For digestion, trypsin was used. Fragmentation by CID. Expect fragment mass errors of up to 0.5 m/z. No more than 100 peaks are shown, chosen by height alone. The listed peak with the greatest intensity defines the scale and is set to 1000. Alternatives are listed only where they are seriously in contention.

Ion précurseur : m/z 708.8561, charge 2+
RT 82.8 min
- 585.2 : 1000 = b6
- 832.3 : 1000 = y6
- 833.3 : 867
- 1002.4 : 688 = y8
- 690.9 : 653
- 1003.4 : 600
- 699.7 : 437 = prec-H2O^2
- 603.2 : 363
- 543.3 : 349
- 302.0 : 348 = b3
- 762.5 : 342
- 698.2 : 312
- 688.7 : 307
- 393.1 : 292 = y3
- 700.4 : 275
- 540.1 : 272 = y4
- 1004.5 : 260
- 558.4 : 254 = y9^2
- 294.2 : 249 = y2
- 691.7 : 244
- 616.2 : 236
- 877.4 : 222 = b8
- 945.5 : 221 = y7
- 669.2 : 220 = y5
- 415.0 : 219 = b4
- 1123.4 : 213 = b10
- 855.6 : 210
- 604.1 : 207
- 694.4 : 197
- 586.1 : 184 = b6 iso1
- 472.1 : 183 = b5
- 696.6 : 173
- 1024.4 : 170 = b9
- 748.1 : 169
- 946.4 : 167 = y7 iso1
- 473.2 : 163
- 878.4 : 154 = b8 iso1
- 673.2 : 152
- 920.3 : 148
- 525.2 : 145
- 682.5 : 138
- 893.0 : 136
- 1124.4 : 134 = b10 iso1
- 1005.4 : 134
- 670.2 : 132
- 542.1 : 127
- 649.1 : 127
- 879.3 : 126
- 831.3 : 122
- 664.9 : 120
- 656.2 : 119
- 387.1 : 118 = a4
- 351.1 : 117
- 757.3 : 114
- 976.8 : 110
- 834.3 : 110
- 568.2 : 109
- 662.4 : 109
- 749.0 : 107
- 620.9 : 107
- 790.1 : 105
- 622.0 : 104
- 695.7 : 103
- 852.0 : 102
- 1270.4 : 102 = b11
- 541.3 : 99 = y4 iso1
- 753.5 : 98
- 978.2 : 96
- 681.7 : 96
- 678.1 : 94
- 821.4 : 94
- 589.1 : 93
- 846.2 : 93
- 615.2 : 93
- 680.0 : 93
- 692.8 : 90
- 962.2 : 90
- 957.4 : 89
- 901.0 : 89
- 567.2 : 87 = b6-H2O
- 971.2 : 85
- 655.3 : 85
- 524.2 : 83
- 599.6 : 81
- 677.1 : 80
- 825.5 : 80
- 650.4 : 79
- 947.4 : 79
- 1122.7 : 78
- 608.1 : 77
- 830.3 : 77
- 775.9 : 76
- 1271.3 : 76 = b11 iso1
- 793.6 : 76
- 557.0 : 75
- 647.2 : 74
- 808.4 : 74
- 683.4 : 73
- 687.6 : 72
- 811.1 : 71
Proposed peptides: {"DADLGIYEFVFK": 0.99}
PTMs: none | Molecular formula: C68H97N13O20 | Calculated monoisotopic mass: 1415.6973 Da | Mass error: +0.3 ppm | Explained intensity: 38% | Observed mass: 1415.698 Da | Residues whose order the peaks leave open: D1-D3